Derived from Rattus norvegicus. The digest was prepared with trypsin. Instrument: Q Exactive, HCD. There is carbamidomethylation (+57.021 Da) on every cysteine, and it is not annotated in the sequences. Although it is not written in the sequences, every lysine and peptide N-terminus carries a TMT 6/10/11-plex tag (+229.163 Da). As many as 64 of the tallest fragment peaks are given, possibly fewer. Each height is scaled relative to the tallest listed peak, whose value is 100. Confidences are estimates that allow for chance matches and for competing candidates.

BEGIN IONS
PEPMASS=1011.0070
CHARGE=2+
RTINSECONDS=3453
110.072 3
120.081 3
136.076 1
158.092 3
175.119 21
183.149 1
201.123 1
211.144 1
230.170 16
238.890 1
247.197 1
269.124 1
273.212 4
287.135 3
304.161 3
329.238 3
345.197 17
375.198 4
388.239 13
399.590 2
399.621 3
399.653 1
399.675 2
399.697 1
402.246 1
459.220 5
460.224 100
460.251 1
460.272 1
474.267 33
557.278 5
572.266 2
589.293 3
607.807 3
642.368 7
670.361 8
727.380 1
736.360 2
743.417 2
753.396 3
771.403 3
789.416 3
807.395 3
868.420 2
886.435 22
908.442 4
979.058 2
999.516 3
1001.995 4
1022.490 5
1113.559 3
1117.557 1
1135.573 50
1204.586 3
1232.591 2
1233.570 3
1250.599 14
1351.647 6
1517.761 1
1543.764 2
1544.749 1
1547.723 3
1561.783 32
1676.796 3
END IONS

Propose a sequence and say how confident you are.
DDPLTN(deam)LNTAFDVAER
Probability: 99%

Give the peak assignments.
b2 460.224; y10 1135.573; y4 474.267; y14 1561.783; b6 886.435; y1 175.119; b1 345.197; intact tag 230.170; y11 1250.599; b4 670.361; a4 642.368; y12 1351.647; b3 557.278; y9 1022.490; p-H2O 2+ 1001.995; y3 375.198; y8 908.442; b5-H2O 753.396; immonium F 120.081; b5 771.403; y15 1676.796; b8 1113.559; y11-NH3 1233.570; b7 999.516; y2-NH3 287.135; y7 807.395; y1-NH3 158.092; y5 589.293; y2 304.161; y14-H2O 1543.764; y6 736.360; y5-NH3 572.266; a5 743.417; y11-H2O 1232.591; b6-H2O 868.420; int(PL) 211.144; y14-NH3 1544.749; y10-H2O 1117.557; int(PL-CO) 183.149

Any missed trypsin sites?
Missed sites: 0.

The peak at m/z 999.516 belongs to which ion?
The annotation at m/z 999.516 is b7, which stands for the first 7 residues (DDPLTNL), charge 1+.

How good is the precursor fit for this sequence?
Theoretical m/z = 1011.0049, thus error = +2.1 ppm.